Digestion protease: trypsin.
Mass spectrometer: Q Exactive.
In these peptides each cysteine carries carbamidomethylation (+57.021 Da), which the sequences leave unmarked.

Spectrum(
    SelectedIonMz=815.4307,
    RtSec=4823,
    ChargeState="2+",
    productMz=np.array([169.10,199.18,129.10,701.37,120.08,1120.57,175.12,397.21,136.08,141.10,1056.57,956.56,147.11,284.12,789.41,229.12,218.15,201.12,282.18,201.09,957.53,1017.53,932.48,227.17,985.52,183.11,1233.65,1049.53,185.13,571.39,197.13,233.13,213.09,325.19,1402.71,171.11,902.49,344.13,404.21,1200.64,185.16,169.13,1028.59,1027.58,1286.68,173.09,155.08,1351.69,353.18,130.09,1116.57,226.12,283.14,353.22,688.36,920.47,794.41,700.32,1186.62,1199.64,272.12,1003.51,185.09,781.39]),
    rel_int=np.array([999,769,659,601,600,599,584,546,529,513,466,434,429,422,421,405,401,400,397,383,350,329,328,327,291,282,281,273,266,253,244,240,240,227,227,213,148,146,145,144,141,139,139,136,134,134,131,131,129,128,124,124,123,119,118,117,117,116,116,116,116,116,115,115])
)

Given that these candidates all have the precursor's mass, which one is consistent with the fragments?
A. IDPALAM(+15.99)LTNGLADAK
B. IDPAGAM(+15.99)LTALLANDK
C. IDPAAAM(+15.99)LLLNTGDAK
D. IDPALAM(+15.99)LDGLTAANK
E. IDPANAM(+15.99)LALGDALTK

Candidate A. Matched b and y ions: 12 for A, 5 for B, 6 for C, 9 for D and 5 for E.

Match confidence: 0.99
Assignments: 147.11: y1, 218.15: y2, 404.21: y4, 688.36: y7, 789.41: y8, 902.49: y9, 1049.53: y10, 1120.57: y11, 1233.65: y12, 701.37: y14²⁺, 229.12: b2, 397.21: b4, 129.10: y1-H2O, 130.09: y1-NH3, 1056.57: y11-CH4SO, 1286.68: y13-H2O, 201.12: a2, 282.18: int PAL, 284.12: int DPA, 353.22: int PALA